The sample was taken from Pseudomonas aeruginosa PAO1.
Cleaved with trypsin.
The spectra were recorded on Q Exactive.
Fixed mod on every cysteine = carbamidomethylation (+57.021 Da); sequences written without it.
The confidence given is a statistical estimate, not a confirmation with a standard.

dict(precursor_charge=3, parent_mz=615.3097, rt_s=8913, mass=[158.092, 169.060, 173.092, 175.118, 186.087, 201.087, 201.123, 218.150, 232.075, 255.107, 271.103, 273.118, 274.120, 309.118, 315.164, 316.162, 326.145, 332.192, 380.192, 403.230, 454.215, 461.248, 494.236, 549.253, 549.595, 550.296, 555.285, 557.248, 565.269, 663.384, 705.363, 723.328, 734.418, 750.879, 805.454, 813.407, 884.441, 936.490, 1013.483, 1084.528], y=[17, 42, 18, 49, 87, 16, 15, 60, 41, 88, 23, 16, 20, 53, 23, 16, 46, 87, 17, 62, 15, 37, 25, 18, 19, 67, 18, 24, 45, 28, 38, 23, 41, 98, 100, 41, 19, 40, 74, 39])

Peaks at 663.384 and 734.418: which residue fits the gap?
The distance between the peaks is 71.034, which fits the residue mass of alanine (A), 71.037.

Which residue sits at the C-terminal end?
Lysine, i.e. K.

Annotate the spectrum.
a(2) (158.09); b(2)-NH3 (169.06); b(2) (186.09); y(2)-NH3 (201.12); y(2) (218.15); b(3)-H2O (255.11); b(3) (273.12); int AMA (274.12); y(3)-NH3 (315.16); b(4)-H2O (326.15); y(3) (332.19); int PPAN (380.19); y(4) (403.23); int PPANN (494.24); y(5) (550.30); int PPANNA (565.27); y(6) (663.38); b(8) (723.33); y(7) (734.42); y(15)(2+) (750.88); y(8) (805.45); y(9) (936.49)

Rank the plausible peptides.
1. GQSAPPANNAMAALFANAK - 0.99
Probable co-eluting peptide: RVEAEVEAEAK [z=2] - b(7) (813.41); b(8) (884.44); b(9) (1013.48); b(10) (1084.53)